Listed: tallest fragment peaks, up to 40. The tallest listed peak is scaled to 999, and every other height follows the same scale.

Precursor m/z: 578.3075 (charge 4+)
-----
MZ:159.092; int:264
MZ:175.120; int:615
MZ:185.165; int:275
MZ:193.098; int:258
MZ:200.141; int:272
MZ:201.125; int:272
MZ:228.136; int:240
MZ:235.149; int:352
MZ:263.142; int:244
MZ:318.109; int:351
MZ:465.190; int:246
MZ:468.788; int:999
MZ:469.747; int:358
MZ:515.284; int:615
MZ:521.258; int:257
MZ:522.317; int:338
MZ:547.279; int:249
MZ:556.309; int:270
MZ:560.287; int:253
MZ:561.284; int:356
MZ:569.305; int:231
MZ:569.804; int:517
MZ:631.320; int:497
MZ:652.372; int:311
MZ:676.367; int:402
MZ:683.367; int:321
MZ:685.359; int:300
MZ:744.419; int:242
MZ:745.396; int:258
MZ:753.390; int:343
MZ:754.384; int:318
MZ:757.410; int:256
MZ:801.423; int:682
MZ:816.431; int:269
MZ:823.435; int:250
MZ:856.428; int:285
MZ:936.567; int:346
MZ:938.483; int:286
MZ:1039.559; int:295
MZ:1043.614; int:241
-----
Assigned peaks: 175.120 [y1]; 228.136 [internal-GIG]; 469.747 [y9++]; 521.258 [b10-H2O++]; 569.804 [y11++]; 631.320 [y6]; 683.367 [y13++]; 685.359 [b7]; 801.423 [y8]; 938.483 [y9]
Likeliest peptide: IKPDGSSLM[Oxidation]NIVTHGIGENGVR, fairly high
Chemical formula: C97H164N30O33S | Theoretical neutral mass: 2309.1798 Da | Precursor error: +9.1 ppm | Matched intensity: 30% | Bond coverage: 7 of 21 | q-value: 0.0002 | Protein match: Low-density lipoprotein receptor-related protein 2 (LRP2, P98164)

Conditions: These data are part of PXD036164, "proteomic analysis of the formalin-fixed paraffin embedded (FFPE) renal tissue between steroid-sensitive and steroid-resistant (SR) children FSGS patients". organism=Homo sapiens. Sample details: material: kidney biopsy, formalin-fixed paraffin-embedded; clinical group: focal segmental glomerulosclerosis (children). The protease here was trypsin. Peptides were fragmented with HCD and the spectra were recorded on Q Exactive HF.